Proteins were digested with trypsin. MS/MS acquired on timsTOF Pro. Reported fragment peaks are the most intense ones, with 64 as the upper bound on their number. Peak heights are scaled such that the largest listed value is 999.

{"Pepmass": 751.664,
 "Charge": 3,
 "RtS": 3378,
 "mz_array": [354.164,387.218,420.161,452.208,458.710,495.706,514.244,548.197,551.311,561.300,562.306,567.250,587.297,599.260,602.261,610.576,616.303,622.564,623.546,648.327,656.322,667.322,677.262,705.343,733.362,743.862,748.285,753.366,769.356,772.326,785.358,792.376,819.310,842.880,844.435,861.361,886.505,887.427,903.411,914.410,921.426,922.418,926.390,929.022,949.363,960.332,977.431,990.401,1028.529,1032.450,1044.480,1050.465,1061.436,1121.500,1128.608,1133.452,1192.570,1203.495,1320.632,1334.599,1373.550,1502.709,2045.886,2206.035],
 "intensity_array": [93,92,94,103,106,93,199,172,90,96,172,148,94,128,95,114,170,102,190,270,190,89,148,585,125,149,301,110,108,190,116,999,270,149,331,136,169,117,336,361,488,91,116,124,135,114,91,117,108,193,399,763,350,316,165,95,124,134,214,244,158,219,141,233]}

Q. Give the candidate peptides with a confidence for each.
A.
1) AAELEAAEEM[Oxidation]AAEESGSSLDAR (99%)

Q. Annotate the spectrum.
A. 452.208 y9-H2O++; 514.244 b5+; 561.300 y5+; 648.327 y6+; 656.322 b7+; 705.343 y7+; 785.358 b8+; 792.376 y8+; 861.361 y17-H2O++; 903.411 y9-H2O+; 914.410 b9+; 921.426 y9+; 926.390 y18-NH3++; 1032.450 y10-H2O+; 1050.465 y10+; 1061.436 b10+; 1121.500 y11+; 1203.495 b12+